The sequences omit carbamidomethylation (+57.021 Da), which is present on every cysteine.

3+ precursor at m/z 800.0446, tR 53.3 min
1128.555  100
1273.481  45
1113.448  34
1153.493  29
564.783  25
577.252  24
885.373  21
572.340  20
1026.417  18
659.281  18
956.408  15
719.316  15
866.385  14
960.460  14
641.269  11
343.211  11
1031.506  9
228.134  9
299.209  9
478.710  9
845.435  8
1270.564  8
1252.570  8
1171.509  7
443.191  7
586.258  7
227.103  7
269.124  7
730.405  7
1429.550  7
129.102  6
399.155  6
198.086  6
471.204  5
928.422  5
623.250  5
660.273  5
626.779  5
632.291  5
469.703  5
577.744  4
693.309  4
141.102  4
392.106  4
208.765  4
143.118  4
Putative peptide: HFADTSPEAQSVPADDASPLSGAK (prob. 0.90)
Calculated mass: 2397.1084 Da
Precursor error: +1.5 ppm
Intensity explained: 64%
Bonds covered: 11 of 23
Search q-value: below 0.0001
Protein: Transporter (TGME49_220600, A0A125YKT5)
Residues: 402-425
Taxon: Toxoplasma gondii
Fragment annotation:
y12 1128.555
b11-H2O 1153.493
y12 2+ 564.783
b11-H2O 2+ 577.252
b8 885.373
y6 572.340
b6 659.281
b9 956.408
y10 960.460
b6-H2O 641.269
y11 1031.506
b9 2+ 478.710
y9 845.435
b12 1270.564
b12-H2O 1252.570
b11 1171.509
b8 2+ 443.191
b11 2+ 586.258
int. PE 227.103
y8 730.405
y1-H2O 129.102
b4 471.204
a9 928.422
b12-H2O 2+ 626.779
b9-H2O 2+ 469.703
b11-NH3 2+ 577.744
Likely interfering peptide: GLGVCSCFSCEPAR/2 at m/z 800.34, with b3 228.134, y3 343.211, y6 719.316, y7 866.385, y8 1026.417, y9 1113.448, y10 1273.481

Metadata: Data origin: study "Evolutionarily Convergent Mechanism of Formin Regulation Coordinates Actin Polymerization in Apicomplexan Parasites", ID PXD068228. The origin of the sample is Toxoplasma gondii ME49. Sample details: strain: ME49; extract: in-gel tryptic digest. The digesting enzyme was trypsin. Mass spectrometer: Orbitrap Eclipse.